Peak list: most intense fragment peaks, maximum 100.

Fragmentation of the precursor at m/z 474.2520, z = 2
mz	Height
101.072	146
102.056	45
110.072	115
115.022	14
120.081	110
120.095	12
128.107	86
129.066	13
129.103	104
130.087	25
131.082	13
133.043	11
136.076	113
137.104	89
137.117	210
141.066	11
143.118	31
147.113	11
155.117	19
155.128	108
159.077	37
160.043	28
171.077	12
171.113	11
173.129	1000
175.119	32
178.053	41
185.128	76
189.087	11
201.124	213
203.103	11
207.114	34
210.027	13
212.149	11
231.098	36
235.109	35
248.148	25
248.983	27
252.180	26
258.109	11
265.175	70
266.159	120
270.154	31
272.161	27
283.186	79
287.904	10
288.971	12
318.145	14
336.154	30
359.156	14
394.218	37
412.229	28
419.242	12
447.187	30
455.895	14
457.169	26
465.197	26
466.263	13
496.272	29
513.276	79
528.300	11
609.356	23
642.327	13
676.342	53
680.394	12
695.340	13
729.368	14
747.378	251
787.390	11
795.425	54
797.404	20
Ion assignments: y1 (155.128); y2 (283.186); y3 (412.229); y4 (513.276); y5 (676.342); y6 (747.378); b2 (201.124); b3 (272.161); y1-H2O (137.117); y2-H2O (265.175); y2-NH3 (266.159); y3-H2O (394.218); y6-H2O (729.368); a2 (173.129); int(VA-CO) (143.118); int(VA) (171.113); int(TE-CO) (203.103); int(AY-CO) (207.114); int(TE) (231.098); int(AY) (235.109); int(EQ) (258.109); int(AYT-H2O) (318.145); int(AYT) (336.154); int(TEQ) (359.156); int(AYTE) (465.197); imm(Q) (101.072); imm(E) (102.056); imm(Y) (136.076)
Call: TVAYTEQK(+8.01)
Match probability: 0.99
Next best: none close
Mods: a heavy SILAC label on K8
Cleavages seen: 6 of 7
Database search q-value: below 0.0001
From protein: Protein disulfide-isomerase A3 (PDIA3, P30101)
Position in protein: 219-226
Measured neutral mass: 946.489 Da
Order taken from the database: T1-V2

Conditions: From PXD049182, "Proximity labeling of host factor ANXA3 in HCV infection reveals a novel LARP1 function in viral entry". Experimental condition: organism: Homo sapiens; hepatitis C virus; strain: Huh7.5; material: cell lysate streptavidin pull-down; extract: biotinylated proteins, streptavidin enrichment, in-gel trypsin digest. Digest: trypsin. How were the spectra acquired? On Q Exactive, using HCD.